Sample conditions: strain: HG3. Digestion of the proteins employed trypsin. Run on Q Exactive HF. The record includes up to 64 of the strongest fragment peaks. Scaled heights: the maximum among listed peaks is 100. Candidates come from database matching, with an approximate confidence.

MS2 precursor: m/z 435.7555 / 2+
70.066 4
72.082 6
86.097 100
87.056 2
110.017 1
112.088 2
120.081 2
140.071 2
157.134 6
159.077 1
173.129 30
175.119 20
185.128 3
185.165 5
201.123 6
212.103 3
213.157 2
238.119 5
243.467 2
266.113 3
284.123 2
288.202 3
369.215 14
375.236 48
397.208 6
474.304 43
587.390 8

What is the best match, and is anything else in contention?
{"[Gln->pyro-Glu]-QTALVSLR": "98%"}

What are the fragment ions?
y1 (175.119), y2 (288.202), y3 (375.236), y4 (474.304), y5 (587.390), b3 (284.123), b4 (397.208), b3-H2O (266.113), a4 (369.215), internal-AL-CO (157.134), internal-SL-CO (173.129), internal-AL (185.128), internal-LV-CO (185.165), internal-SL (201.123), internal-LV (213.157), Imm-V (72.082), Imm-L/I (86.097), Imm-R-NH3 (112.088)

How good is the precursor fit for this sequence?
Calc. m/z 435.7558, error -0.7 ppm.

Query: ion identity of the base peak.
Assignment for m/z 86.097: Imm-L/I, i.e. the immonium ion of leucine or isoleucine.